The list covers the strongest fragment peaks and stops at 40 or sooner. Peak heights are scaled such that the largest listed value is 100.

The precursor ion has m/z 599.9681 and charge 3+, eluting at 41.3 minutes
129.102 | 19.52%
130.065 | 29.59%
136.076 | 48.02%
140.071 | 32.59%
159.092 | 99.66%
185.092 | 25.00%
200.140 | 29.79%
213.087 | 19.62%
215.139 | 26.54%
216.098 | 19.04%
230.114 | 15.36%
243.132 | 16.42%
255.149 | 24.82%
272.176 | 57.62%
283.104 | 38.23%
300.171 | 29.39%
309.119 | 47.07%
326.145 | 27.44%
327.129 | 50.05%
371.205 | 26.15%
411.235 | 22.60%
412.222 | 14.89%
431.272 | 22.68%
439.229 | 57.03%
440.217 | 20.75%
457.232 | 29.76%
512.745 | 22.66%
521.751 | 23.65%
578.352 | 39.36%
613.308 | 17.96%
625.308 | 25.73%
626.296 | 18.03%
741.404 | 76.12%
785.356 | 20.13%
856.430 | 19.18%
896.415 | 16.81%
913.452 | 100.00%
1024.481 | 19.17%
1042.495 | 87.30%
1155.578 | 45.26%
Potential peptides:
* QTNLWLEGDYFRQK: very strong
Elemental formula: C82H120N22O24
Calculated monoisotopic mass: 1796.8846 Da
Precursor mass error: -1.2 ppm
Explained intensity: 72%
Backbone bonds with an ion: 7 of 13
Neutral mass: 1796.882 Da
Annotation:
431.272,y3
741.404,y5
371.205,y5^2
856.430,y6
913.452,y7
1042.495,y8
521.751,y8^2
1155.578,y9
230.114,b2
129.102,y1-H2O
1024.481,y8-H2O
512.745,y8-H2O^2
213.087,b2-NH3
326.145,b3-H2O
327.129,b3-NH3
439.229,b4-H2O
440.217,b4-NH3
625.308,b5-H2O
626.296,b5-NH3
215.139,int LE-CO
216.098,int TN
243.132,int LE
272.176,int LW-CO
300.171,int LW
136.076,immonium Y
159.092,immonium W

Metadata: Experimental condition: run type: standard. The method of fragmentation was HCD. The sample consists of synthetic peptides.